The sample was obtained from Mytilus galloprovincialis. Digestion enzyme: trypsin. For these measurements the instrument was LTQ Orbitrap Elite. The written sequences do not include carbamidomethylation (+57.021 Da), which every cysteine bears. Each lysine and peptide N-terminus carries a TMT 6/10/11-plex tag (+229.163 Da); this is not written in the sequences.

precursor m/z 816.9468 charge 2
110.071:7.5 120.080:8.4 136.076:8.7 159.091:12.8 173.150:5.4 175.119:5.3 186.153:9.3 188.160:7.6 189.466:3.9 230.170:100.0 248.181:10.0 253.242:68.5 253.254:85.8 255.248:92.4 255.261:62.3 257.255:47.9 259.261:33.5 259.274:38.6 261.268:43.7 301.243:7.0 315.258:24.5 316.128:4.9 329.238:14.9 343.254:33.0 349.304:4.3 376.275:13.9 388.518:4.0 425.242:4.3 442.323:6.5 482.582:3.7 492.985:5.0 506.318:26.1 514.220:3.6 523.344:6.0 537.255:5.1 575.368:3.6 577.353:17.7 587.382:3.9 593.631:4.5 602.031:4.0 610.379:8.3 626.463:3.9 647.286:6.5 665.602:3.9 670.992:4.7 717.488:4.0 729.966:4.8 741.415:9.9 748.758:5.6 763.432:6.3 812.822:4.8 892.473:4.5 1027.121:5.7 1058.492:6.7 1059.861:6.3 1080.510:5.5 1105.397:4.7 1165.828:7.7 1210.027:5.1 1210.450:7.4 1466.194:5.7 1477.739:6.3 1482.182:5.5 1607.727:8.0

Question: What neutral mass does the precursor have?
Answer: Take the m/z, subtract 1.00728, multiply what remains by 2, and you get 1631.879 Da.

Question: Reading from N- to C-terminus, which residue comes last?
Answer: It is lysine (K).

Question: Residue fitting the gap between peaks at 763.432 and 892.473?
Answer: Delta = 129.041; match: glutamate (E) (residue mass 129.043).

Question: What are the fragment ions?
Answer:
| m/z | ion |
|---|---|
| 376.275 | y1 +K |
| 523.344 | y2 +F |
| 610.379 | y3 +S |
| 741.415 | y4 +M |
| 343.254 | b1 +L |
| 506.318 | b2 +Y |
| 577.353 | b3 +A |
| 763.432 | b4 +W |
| 892.473 | b5 +E |
| 315.258 | a1 |
| 120.080 | immonium F |
| 136.076 | immonium Y |
| 159.091 | immonium W |
| 230.170 | intact tag |

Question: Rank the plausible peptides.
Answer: LYAWEMSFK, 99%